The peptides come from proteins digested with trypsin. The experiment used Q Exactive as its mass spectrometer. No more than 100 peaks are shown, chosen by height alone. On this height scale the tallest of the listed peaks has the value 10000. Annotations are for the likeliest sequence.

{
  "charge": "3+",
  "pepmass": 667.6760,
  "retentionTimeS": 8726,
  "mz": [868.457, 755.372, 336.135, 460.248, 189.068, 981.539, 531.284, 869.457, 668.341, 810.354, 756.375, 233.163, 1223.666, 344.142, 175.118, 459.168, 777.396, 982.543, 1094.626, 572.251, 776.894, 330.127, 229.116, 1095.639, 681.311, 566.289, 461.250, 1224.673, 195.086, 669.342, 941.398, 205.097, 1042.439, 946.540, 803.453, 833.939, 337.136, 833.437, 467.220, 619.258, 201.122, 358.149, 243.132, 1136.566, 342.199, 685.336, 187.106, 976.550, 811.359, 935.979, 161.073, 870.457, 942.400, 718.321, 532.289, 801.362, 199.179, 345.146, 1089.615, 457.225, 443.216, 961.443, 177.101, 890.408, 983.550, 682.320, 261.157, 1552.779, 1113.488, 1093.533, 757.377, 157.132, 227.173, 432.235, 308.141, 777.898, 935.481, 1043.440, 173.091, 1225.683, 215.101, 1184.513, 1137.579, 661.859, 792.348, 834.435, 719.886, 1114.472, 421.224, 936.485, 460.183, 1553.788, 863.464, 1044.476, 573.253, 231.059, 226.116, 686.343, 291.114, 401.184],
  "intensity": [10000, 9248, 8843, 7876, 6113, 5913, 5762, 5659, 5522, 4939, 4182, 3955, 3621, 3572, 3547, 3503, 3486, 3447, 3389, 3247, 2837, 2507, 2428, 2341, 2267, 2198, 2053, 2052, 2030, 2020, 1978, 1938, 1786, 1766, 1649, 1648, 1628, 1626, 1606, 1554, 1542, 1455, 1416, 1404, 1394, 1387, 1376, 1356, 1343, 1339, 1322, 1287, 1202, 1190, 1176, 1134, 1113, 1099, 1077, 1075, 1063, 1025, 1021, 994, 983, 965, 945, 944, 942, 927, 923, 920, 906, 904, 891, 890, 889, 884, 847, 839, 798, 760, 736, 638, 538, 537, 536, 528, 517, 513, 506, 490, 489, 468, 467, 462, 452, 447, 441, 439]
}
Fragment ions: 175.118 is y1 +R, 460.248 is y4 +PST, 531.284 is y5 +A, 755.372 is y7 +SH, 868.457 is y8 +L, 981.539 is y9 +I, 1094.626 is y10 +L, 1223.666 is y11 +E, 1552.779 is y14 +DDV, 776.894 is y14^2, 833.437 is y15^2 +I, 935.481 is y17^2 +GF, 189.068 is b2 +MG, 336.135 is b3 +F, 443.216 is y4-NH3, 161.073 is a2, 308.141 is a3, 177.101 is int(GF-CO), 187.106 is int(DV-CO), 199.179 is int(LI-CO), 201.122 is int(LS), 205.097 is int(GF), 215.101 is int(DV), 227.173 is int(LI), 229.116 is int(ID), 231.059 is int(DD), 233.163 is int(FI-CO), 243.132 is int(EL), 261.157 is int(FI), 330.127 is int(DDV), 342.199 is int(VEL), 344.142 is int(IDD), 457.225 is int(DVEL), 459.168 is int(DDVE), 337.136 is b3 iso1, 345.146 is int(IDD) iso1, 461.250 is y4 iso1, 532.289 is y5 iso1, 756.375 is y7 iso1, 757.377 is y7 iso2, 777.396 is y14^2 iso1, 777.898 is y14^2 iso2, 833.939 is y15^2 iso1, 834.435 is y15^2 iso2, 869.457 is y8 iso1, 870.457 is y8 iso2, 935.979 is y17^2 iso1, 936.485 is y17^2 iso2, 982.543 is y9 iso1, 983.550 is y9 iso2, 1095.639 is y10 iso1, 1224.673 is y11 iso1, 1225.683 is y11 iso2, 1553.788 is y14 iso1
Possible peptides:
- MGFIDDVELILSHAPSTR (prob. 99%)
Formula: C88H141N23O28S
Calculated mass: 2000.0037 Da
Intensity explained: 70%
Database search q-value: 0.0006
Residues whose order the peaks leave open: D5-V7, S12-H13, P15-T17